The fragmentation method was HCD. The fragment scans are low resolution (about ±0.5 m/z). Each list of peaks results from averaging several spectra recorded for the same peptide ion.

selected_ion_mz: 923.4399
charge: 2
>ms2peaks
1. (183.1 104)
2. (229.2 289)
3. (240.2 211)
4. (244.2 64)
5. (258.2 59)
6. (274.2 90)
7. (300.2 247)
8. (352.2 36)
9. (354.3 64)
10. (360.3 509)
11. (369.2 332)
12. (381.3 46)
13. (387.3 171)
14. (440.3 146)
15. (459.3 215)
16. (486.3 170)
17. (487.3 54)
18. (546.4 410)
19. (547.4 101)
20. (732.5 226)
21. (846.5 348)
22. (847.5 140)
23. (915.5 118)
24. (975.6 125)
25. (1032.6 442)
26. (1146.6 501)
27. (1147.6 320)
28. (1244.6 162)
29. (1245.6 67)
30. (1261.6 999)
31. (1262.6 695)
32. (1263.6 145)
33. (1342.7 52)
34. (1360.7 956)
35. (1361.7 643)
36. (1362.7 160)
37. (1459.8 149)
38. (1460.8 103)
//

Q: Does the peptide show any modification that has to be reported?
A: None.

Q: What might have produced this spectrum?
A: LDASVVDNGENWSVGQR
How sure: 99%

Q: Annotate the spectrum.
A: b2 = 229.2, b3 = 300.2, y3 = 360.3, b4-H2O = 369.2, b4 = 387.3, y4 = 459.3, b5 = 486.3, b5 iso1 = 487.3, y5 = 546.4, y5 iso1 = 547.4, y6 = 732.5, y7 = 846.5, y7 iso1 = 847.5, y8 = 975.6, y9 = 1032.6, y10 = 1146.6, y10 iso1 = 1147.6, y11-NH3 = 1244.6, y11-NH3 iso1 = 1245.6, y11 = 1261.6, y11 iso1 = 1262.6, y12-H2O = 1342.7, y12 = 1360.7, y12 iso1 = 1361.7, y13 = 1459.8, y13 iso1 = 1460.8